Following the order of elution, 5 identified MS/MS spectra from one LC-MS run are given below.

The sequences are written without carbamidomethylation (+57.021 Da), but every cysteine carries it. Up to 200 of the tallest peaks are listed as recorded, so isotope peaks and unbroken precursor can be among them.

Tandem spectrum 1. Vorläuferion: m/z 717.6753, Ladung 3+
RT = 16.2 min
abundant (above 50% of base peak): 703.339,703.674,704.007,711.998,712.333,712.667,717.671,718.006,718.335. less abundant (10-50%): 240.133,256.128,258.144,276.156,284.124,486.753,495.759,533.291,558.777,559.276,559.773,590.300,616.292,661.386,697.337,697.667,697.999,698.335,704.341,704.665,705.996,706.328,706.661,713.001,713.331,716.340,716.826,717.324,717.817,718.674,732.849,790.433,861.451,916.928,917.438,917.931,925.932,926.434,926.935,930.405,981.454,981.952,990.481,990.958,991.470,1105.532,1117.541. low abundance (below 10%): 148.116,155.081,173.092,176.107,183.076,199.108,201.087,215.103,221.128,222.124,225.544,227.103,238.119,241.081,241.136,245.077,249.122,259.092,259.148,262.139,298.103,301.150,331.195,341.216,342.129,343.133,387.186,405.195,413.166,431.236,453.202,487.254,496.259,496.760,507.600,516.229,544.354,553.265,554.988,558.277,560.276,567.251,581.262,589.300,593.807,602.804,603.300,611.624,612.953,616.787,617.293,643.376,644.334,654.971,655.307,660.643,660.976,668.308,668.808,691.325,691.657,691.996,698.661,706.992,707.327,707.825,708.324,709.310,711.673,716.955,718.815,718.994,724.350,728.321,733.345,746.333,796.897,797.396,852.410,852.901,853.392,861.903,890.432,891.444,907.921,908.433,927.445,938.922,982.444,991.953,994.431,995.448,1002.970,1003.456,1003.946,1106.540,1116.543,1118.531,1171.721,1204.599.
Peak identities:
| m/z | ion |
|---|---|
| 276.16 | y_2 |
| 405.20 | y_3 |
| 533.29 | y_4 |
| 661.39 | y_5 |
| 331.20 | y_5++ |
| 790.43 | y_6 |
| 861.45 | y_7 |
| 431.24 | y_7++ |
| 495.76 | y_8++ |
| 1105.53 | y_9 |
| 553.27 | y_9++ |
| 1204.60 | y_10 |
| 602.80 | y_10++ |
| 732.85 | y_12++ |
| 796.90 | y_13++ |
| 925.93 | y_15++ |
| 660.64 | y_16+++ |
| 301.15 | b_2 |
| 581.26 | b_9++ |
| 1002.97 | b_16++ |
| 258.14 | y_2-H2O |
| 387.19 | y_3-H2O |
| 643.38 | y_5-H2O |
| 486.75 | y_8-H2O++ |
| 593.81 | y_10-H2O++ |
| 852.41 | y_14-H2O++ |
| 852.90 | y_14-NH3++ |
| 916.93 | y_15-H2O++ |
| 917.44 | y_15-NH3++ |
| 981.45 | y_16-H2O++ |
| 284.12 | b_2-NH3 |
| 413.17 | b_3-NH3 |
| 930.41 | b_7-NH3 |
| 994.43 | b_16-NH3++ |
| 711.67 | precursor-H2O+++ |
| 712.00 | precursor-NH3+++ |
| 717.67 | precursor+++ |
| 173.09 | internal EA-CO |
| 183.08 | internal EA-H2O |
| 201.09 | internal EA |
| 215.10 | internal VD |
| 241.08 | internal EE-H2O |
| 245.08 | internal DE |
| 259.09 | internal EE |
| 516.23 | internal EEEK |
| 259.15 | y_2-H2O M+1 |
| 487.25 | y_8-H2O++ M+1 |
| 496.26 | y_8++ M+1 |
| 496.76 | y_8++ M+2 |
| 660.98 | y_16+++ M+1 |
| 712.33 | precursor-NH3+++ M+1 |
| 712.67 | precursor-NH3+++ M+2 |
| 713.00 | precursor-NH3+++ M+3 |
| 718.01 | precursor+++ M+1 |
| 718.34 | precursor+++ M+2 |
| 718.67 | precursor+++ M+3 |
| 733.35 | y_12++ M+1 |
| 797.40 | y_13++ M+1 |
| 926.43 | y_15++ M+1 |
| 926.94 | y_15++ M+2 |
| 927.45 | y_15++ M+3 |
| 981.95 | y_16-H2O++ M+1 |
| 1106.54 | y_9 M+1 |
Suggested sequence: [+43.0058]-KEEEKMEVDEAEKKEEK
Conf.: 99%
Runners-up: none in contention
Formula: C88H147N23O37S
Precursor mass error: -0.4 ppm
Taxon: Homo sapiens

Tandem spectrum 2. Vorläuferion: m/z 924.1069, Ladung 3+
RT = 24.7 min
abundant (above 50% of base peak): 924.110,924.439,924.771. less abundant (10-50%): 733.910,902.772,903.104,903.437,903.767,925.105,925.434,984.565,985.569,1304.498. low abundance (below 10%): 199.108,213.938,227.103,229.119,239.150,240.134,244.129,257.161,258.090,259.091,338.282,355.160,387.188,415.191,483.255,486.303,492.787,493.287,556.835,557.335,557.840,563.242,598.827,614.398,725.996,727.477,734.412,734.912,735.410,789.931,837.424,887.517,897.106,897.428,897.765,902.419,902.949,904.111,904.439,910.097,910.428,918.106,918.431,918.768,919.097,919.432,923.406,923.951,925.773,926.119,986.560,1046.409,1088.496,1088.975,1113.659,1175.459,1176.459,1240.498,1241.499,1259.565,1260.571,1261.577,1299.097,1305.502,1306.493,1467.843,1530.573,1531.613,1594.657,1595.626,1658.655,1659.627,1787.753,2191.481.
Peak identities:
| m/z | ion |
|---|---|
| 486.30 | y_4 |
| 614.40 | y_5 |
| 727.48 | y_6 |
| 887.52 | y_7 |
| 984.57 | y_8 |
| 492.79 | y_8++ |
| 556.84 | y_9++ |
| 733.91 | y_12++ |
| 415.19 | b_3 |
| 1046.41 | b_8 |
| 1175.46 | b_9 |
| 1304.50 | b_10 |
| 1530.57 | b_12 |
| 1658.66 | b_13 |
| 1299.10 | y_21-NH3++ |
| 1240.50 | b_10-CH4SO |
| 1594.66 | b_13-CH4SO |
| 902.77 | precursor-CH4SO+++ |
| 918.11 | precursor-H2O+++ |
| 924.11 | precursor+++ |
| 199.11 | internal PT |
| 227.10 | internal EP |
| 257.16 | internal QK |
| 258.09 | internal PC |
| 259.09 | internal EE |
| 355.16 | internal PEQ |
| 483.26 | internal PEQK |
| 493.29 | y_8++ M+1 |
| 557.34 | y_9++ M+1 |
| 557.84 | y_9++ M+2 |
| 734.41 | y_12++ M+1 |
| 734.91 | y_12++ M+2 |
| 735.41 | y_12++ M+3 |
| 903.10 | precursor-CH4SO+++ M+1 |
| 903.44 | precursor-CH4SO+++ M+2 |
| 903.77 | precursor-CH4SO+++ M+3 |
| 924.44 | precursor+++ M+1 |
| 924.77 | precursor+++ M+2 |
| 925.11 | precursor+++ M+3 |
| 985.57 | y_8 M+1 |
| 1176.46 | b_9 M+1 |
| 1241.50 | b_10-CH4SO M+1 |
| 1305.50 | b_10 M+1 |
Suggested sequence: REEPM[+15.9949]EEEEEPEQKPCLKPTLR
Conf.: 99%
Runners-up: none in contention
Formula: C115H188N32O43S2
Precursor mass error: +1.4 ppm
Taxon: Homo sapiens

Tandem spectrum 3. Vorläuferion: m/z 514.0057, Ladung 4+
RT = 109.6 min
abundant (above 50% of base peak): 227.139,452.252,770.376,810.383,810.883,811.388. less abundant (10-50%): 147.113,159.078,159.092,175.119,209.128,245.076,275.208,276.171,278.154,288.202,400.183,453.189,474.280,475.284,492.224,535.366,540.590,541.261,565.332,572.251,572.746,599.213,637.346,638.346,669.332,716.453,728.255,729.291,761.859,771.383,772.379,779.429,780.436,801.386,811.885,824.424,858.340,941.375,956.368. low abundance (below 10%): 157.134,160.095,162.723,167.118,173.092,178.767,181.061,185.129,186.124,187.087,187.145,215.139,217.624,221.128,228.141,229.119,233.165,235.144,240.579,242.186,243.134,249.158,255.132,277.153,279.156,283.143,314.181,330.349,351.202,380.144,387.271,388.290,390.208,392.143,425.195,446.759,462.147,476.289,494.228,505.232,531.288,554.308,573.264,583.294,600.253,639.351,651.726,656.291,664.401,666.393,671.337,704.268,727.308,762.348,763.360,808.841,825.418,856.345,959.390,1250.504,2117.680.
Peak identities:
| m/z | ion |
|---|---|
| 147.11 | y_1 |
| 275.21 | y_2 |
| 388.29 | y_3 |
| 535.37 | y_4 |
| 664.40 | y_5 |
| 779.43 | y_6 |
| 446.76 | y_7++ |
| 761.86 | y_12++ |
| 810.38 | y_13++ |
| 540.59 | y_13+++ |
| 583.29 | y_14+++ |
| 159.08 | b_2 |
| 217.62 | b_4++ |
| 531.29 | b_5 |
| 801.39 | y_13-H2O++ |
| 770.38 | b_7-H2O |
| 572.25 | b_10-H2O++ |
| 278.15 | a_3 |
| 392.14 | internal DEF |
| 505.23 | internal IDEF |
| 599.21 | internal PPCED |
| 728.26 | internal PPCEDE |
| 279.16 | a_3 M+1 |
| 771.38 | b_7-H2O M+1 |
| 772.38 | b_7-H2O M+2 |
| 780.44 | y_6 M+1 |
| 810.88 | y_13++ M+1 |
| 811.39 | y_13++ M+2 |
| 811.89 | y_13++ M+3 |
Suggested sequence: GTFKPPCEDEIDEFLKK
Conf.: 99%
Runners-up: none in contention
Formula: C92H141N21O30S
Precursor mass error: +3.1 ppm
Taxon: Homo sapiens

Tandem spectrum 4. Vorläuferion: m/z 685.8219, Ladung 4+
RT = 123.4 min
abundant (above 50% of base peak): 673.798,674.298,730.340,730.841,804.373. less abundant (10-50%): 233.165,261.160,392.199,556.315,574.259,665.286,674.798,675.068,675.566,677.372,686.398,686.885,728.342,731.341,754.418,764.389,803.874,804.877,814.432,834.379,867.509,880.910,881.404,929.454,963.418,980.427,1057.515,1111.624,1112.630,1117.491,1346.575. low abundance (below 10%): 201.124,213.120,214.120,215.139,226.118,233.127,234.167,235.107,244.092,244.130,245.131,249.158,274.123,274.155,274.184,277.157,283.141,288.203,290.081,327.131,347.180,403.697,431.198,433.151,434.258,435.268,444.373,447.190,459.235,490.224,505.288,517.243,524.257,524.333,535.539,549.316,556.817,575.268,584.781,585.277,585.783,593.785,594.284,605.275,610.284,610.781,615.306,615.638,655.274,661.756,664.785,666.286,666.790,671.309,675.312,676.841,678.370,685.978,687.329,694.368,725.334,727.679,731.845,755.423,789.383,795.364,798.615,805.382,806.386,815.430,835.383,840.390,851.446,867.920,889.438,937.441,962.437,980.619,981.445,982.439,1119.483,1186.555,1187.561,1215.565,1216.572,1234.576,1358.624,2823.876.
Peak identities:
| m/z | ion |
|---|---|
| 288.20 | y_2 |
| 435.27 | y_3 |
| 549.32 | y_4 |
| 677.37 | y_5 |
| 814.43 | y_6 |
| 929.45 | y_7 |
| 1057.52 | y_8 |
| 1186.56 | y_9 |
| 593.79 | y_9++ |
| 1346.58 | y_10 |
| 673.80 | y_10++ |
| 730.34 | y_11++ |
| 803.87 | y_12++ |
| 889.44 | y_13++ |
| 795.36 | y_18+++ |
| 244.13 | b_2 |
| 517.24 | b_4 |
| 574.26 | b_5 |
| 671.31 | b_6 |
| 834.38 | b_7 |
| 963.42 | b_8 |
| 584.78 | y_9-H2O++ |
| 585.28 | y_9-NH3++ |
| 664.79 | y_10-H2O++ |
| 665.29 | y_10-NH3++ |
| 880.91 | y_13-NH3++ |
| 226.12 | b_2-H2O |
| 1117.49 | b_9-NH3 |
| 806.39 | a_7 |
| 233.17 | internal FI-CO |
| 244.09 | internal QD |
| 261.16 | internal FI |
| 274.12 | internal LC |
| 290.08 | internal CE |
| 447.19 | internal GPYE |
| 459.24 | internal KLCG |
| 234.17 | internal FI-CO M+1 |
| 575.27 | b_5 M+1 |
| 585.78 | y_9-NH3++ M+1 |
| 594.28 | y_9++ M+1 |
| 674.30 | y_10++ M+1 |
| 674.80 | y_10++ M+2 |
| 678.37 | y_5 M+1 |
| 730.84 | y_11++ M+1 |
| 731.34 | y_11++ M+2 |
| 731.85 | y_11++ M+3 |
| 804.37 | y_12++ M+1 |
| 804.88 | y_12++ M+2 |
| 805.38 | y_12++ M+3 |
| 815.43 | y_6 M+1 |
| 835.38 | b_7 M+1 |
| 881.40 | y_13-NH3++ M+1 |
Suggested sequence: DKLCGPYEK[+43.0058]FICEQDHQNFLR
Conf.: 99%
Runners-up: none in contention
Formula: C119H178N34O37S2
Precursor mass error: +1.9 ppm
Taxon: Homo sapiens

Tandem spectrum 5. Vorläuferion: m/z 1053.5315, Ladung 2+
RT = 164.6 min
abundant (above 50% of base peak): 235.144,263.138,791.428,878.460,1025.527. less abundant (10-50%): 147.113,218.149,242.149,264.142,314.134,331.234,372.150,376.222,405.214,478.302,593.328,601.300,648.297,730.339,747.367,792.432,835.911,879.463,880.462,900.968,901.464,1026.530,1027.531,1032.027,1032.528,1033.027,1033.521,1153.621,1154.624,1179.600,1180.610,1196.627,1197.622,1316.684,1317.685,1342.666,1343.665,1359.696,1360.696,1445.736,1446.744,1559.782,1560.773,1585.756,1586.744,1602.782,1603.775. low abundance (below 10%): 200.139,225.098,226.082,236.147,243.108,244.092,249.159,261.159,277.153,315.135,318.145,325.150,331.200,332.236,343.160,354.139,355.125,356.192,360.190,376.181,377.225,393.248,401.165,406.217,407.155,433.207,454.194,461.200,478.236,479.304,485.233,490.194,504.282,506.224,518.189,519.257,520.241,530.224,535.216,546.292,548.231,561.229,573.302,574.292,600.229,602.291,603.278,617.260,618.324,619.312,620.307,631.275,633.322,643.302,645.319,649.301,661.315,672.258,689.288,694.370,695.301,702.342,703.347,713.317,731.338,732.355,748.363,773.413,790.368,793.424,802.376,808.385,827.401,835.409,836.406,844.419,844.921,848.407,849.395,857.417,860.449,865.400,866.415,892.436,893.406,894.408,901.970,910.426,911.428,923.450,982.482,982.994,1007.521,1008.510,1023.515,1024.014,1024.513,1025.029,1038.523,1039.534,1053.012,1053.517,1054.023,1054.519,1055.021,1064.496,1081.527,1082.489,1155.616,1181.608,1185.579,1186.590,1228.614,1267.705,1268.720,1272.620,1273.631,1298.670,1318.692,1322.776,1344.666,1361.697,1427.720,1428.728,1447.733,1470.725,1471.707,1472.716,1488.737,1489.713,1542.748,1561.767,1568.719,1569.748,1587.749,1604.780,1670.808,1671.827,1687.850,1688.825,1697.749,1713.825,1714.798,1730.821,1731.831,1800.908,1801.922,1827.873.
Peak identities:
| m/z | ion |
|---|---|
| 147.11 | y_1 |
| 218.15 | y_2 |
| 331.23 | y_3 |
| 478.30 | y_4 |
| 593.33 | y_5 |
| 694.37 | y_6 |
| 791.43 | y_7 |
| 878.46 | y_8 |
| 1025.53 | y_9 |
| 1196.63 | y_10 |
| 1359.70 | y_11 |
| 1488.74 | y_12 |
| 1602.78 | y_13 |
| 1730.82 | y_14 |
| 263.14 | b_2 |
| 376.22 | b_3 |
| 504.28 | b_4 |
| 618.32 | b_5 |
| 747.37 | b_6 |
| 910.43 | b_7 |
| 1081.53 | b_8 |
| 200.14 | y_2-H2O |
| 773.41 | y_7-H2O |
| 860.45 | y_8-H2O |
| 1007.52 | y_9-H2O |
| 1008.51 | y_9-NH3 |
| 1179.60 | y_10-NH3 |
| 1342.67 | y_11-NH3 |
| 1470.73 | y_12-H2O |
| 1471.71 | y_12-NH3 |
| 1585.76 | y_13-NH3 |
| 601.30 | b_5-NH3 |
| 730.34 | b_6-NH3 |
| 893.41 | b_7-NH3 |
| 1064.50 | b_8-NH3 |
| 235.14 | a_2 |
| 226.08 | internal NE-H2O |
| 242.15 | internal LQ |
| 243.11 | internal QN |
| 244.09 | internal NE |
| 249.16 | internal YL-CO |
| 261.16 | internal FL |
| 277.15 | internal YL |
| 314.13 | internal PTD |
| 354.14 | internal QNE-H2O |
| 356.19 | internal LQN |
| 372.15 | internal QNE |
| 401.17 | internal SPTD |
| 405.21 | internal YLQ |
| 407.16 | internal NEY |
| 433.21 | internal FSPT |
| 461.20 | internal PTDF |
| 485.23 | internal LQNE |
| 519.26 | internal YLQN |
| 535.22 | internal QNEY |
| 645.32 | internal PTDFLA |
| 236.15 | a_2 M+1 |
| 264.14 | b_2 M+1 |
| 315.14 | internal PTD M+1 |
| 332.24 | y_3 M+1 |
| 377.23 | b_3 M+1 |
| 406.22 | internal YLQ M+1 |
| 479.30 | y_4 M+1 |
| 731.34 | b_6-NH3 M+1 |
| 792.43 | y_7 M+1 |
| 879.46 | y_8 M+1 |
| 880.46 | y_8 M+2 |
| 894.41 | b_7-NH3 M+1 |
| 911.43 | b_7 M+1 |
| 1026.53 | y_9 M+1 |
| 1027.53 | y_9 M+2 |
| 1180.61 | y_10-NH3 M+1 |
| 1181.61 | y_10-NH3 M+2 |
| 1197.62 | y_10 M+1 |
| 1343.67 | y_11-NH3 M+1 |
| 1344.67 | y_11-NH3 M+2 |
| 1360.70 | y_11 M+1 |
| 1361.70 | y_11 M+2 |
| 1472.72 | y_12-NH3 M+1 |
| 1603.78 | y_13 M+1 |
| 1604.78 | y_13 M+2 |
| 1731.83 | y_14 M+1 |
Suggested sequence: VYLQNEYK[+43.0058]FSPTDFLAK
Conf.: 99%
Runners-up: none in contention
Formula: C99H144N22O29
Precursor mass error: +0.7 ppm
Taxon: Homo sapiens

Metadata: Material from Homo sapiens was analysed. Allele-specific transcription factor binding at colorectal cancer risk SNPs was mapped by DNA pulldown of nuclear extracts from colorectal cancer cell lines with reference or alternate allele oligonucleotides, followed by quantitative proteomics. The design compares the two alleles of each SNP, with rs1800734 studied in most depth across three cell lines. The protease used was trypsin. Tandem mass spectra were obtained by HCD.